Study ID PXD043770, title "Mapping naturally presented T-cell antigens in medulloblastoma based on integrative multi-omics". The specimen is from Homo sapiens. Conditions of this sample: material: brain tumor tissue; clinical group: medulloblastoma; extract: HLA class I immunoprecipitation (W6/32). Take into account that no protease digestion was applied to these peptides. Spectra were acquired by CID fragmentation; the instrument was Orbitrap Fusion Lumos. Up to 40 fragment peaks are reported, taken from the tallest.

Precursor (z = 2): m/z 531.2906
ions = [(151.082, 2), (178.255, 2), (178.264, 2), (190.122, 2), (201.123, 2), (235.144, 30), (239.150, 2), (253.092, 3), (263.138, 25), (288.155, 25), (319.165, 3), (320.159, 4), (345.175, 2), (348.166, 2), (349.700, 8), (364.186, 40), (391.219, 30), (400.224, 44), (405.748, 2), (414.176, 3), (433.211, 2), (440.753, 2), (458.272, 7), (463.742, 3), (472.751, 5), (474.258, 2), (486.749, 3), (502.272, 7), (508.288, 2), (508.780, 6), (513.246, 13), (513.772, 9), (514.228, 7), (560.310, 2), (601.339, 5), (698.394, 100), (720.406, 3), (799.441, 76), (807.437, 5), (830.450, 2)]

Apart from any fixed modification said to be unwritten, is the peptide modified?
No reportable modification.

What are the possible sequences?
YVTPVNRNV
Confidence in the match: very strong

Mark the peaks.
502.272 (y4), 601.339 (y5), 698.394 (y6), 349.700 (y6^2+), 799.441 (y7), 400.224 (y7^2+), 263.138 (b2), 364.186 (b3), 560.310 (b5), 830.450 (b7), 472.751 (b8^2+), 391.219 (y7-H2O^2+), 440.753 (y8-H2O^2+), 463.742 (b8-H2O^2+), 235.144 (a2), 201.123 (int VT)

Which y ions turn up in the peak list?
y4, y5, y6 and y7.

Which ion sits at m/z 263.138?
Assignment for m/z 263.138: b2, i.e. the first 2 residues (YV), charge 1+.

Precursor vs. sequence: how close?
A theoretical m/z of 531.2905 puts the error at +0.1 ppm.